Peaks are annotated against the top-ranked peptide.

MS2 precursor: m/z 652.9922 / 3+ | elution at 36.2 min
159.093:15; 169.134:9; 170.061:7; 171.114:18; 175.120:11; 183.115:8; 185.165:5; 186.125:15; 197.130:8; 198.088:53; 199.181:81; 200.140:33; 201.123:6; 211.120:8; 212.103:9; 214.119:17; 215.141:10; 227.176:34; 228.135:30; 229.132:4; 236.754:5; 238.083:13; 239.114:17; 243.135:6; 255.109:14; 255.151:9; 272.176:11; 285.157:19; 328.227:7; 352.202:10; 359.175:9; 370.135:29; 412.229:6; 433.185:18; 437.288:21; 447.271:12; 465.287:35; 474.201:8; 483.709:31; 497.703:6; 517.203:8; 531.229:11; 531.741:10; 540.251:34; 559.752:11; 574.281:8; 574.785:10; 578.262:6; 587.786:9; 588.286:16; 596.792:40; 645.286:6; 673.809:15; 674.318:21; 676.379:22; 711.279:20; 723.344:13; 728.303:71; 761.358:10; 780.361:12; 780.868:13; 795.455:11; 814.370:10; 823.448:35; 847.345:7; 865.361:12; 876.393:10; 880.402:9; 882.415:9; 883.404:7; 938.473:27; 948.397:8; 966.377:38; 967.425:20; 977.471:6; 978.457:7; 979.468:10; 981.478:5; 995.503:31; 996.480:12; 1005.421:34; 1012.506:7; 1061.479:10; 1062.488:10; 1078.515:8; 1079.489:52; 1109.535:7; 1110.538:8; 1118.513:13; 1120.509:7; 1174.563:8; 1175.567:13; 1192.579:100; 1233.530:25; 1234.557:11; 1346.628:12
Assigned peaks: 175.120 (y1); 761.358 (y6); 876.393 (y7); 1005.421 (y8); 1118.513 (y9); 559.752 (y9^2+); 1233.530 (y10); 1346.628 (y11); 673.809 (y11^2+); 723.344 (y12^2+); 780.361 (y13^2+); 171.114 (b2); 285.157 (b3); 229.132 (y2-NH3); 883.404 (b16-NH3^2+); 780.868 (y13^2+ isotope)
Best match: GLNINVLDIEDHAC[Carbamidomethyl]FAR, 0.90
Explained intensity: 14%
Precursor neutral mass: 1955.955 Da
Order not shown by the fragments: G1-L2, H12-A16

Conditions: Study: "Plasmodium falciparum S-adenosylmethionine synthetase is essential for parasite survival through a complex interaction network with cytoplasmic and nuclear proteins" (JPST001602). The sample: organism: Plasmodium falciparum; strain: NF54; extract: streptavidin pull-down of biotinylated proteins; method: nanoLC-MS/MS Orbitrap Exploris 480 DDA positive mode. Digestion protease: trypsin. Fragmentation method: HCD.